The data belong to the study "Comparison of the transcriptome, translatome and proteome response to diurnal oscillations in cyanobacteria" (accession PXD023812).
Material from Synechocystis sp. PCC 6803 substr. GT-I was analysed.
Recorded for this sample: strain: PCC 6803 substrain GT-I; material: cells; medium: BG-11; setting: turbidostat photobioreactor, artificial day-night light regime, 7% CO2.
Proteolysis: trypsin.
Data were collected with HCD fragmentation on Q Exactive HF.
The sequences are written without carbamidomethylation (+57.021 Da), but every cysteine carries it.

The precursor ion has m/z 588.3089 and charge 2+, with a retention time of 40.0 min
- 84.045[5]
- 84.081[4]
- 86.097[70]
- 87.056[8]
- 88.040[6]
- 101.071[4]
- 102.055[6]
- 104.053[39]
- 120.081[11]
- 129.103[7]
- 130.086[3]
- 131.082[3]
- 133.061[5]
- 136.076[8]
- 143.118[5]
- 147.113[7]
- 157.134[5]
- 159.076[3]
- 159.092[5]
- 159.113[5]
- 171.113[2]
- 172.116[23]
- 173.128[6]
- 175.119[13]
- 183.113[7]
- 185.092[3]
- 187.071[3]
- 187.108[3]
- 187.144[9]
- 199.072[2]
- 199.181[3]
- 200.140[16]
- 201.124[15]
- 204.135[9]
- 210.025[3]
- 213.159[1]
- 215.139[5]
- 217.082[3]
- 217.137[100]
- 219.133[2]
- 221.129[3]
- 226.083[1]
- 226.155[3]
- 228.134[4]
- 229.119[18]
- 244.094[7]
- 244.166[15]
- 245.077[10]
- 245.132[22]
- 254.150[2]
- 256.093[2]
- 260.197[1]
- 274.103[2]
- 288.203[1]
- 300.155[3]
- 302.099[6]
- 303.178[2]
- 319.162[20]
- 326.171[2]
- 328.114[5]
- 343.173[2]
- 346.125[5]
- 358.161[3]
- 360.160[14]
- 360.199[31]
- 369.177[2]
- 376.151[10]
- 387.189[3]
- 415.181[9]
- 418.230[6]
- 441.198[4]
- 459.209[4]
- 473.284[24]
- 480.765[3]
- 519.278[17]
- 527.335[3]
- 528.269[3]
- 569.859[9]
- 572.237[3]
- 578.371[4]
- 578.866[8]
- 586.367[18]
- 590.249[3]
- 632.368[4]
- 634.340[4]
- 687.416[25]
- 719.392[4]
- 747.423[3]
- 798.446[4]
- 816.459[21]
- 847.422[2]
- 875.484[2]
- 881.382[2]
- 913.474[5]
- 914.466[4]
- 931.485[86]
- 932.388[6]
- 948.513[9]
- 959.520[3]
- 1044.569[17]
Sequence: MLDETLIGQR
Certainty: 0.99
Calculated monoisotopic mass: 1174.6016 Da; Precursor error: +1.4 ppm; Intensity explained: 63%; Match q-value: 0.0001; Protein: Slr1301 protein (slr1301, P72839); Location: 386-395; Organism: Synechocystis sp.; Residues whose order the peaks leave open: none
Fragment ions: 84.045 immonium E-H2O; 86.097 immonium L/I; 88.040 immonium D; 101.071 immonium Q; 102.055 immonium E; 104.053 immonium M; 143.118 internal IG-CO; 171.113 internal IG; 175.119 y1; 187.144 internal TL-CO; 201.124 internal LD-CO; 215.139 internal TL; 217.082 internal DE-CO; 217.137 a2; 229.119 internal LD; 245.077 internal DE; 245.132 b2; 303.178 y2; 328.114 internal DET-H2O; 343.173 y3-NH3; 346.125 internal DET; 358.161 internal LDE; 360.160 b3; 360.199 y3; 459.209 internal LDET; 473.284 y4; 572.237 b5-H2O; 586.367 y5; 590.249 b5; 687.416 y6; 798.446 y7-H2O; 816.459 y7; 913.474 y8-H2O; 914.466 y8-NH3; 931.485 y8; 1044.569 y9